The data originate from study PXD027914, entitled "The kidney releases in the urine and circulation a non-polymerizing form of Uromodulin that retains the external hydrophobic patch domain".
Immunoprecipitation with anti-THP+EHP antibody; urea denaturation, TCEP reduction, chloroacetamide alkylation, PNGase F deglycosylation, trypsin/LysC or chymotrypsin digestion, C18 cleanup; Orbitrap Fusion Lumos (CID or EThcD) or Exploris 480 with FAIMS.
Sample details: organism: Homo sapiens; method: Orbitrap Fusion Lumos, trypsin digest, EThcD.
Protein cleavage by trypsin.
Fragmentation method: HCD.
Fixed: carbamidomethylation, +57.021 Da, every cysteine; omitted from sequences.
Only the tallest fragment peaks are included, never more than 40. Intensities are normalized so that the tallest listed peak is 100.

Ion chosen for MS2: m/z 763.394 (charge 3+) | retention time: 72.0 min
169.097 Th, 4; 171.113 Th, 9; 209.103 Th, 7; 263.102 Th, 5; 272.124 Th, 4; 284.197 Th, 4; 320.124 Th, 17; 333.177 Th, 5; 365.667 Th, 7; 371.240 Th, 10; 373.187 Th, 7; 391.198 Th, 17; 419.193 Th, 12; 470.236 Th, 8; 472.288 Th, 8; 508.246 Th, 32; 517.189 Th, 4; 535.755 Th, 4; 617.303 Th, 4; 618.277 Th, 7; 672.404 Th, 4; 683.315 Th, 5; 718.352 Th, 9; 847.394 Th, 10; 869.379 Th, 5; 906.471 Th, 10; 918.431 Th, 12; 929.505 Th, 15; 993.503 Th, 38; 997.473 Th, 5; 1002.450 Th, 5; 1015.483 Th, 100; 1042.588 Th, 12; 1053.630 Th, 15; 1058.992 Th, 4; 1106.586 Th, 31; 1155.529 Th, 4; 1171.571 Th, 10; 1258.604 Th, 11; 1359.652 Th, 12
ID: HATEPGHVSTAM[+15.9949]PGNIVDVLVK
P(correct): 0.60
Measured neutral mass: 2287.160 Da
Assigned peaks: 1053.630: y_10; 365.667: b_7²⁺; 209.103: b_2; 618.277: b_12²⁺; 535.755: b_11-H2O²⁺
Likely co-fragmented peptide: FDGVISSM[+15.9949]TVTPVR (2+, m/z 762.89): 263.102: b_2; 320.124: b_3; 371.240: y_3; 419.193: b_4; 472.288: y_4; 672.404: y_6; 906.471: y_8; 993.503: y_9; 1106.586: y_10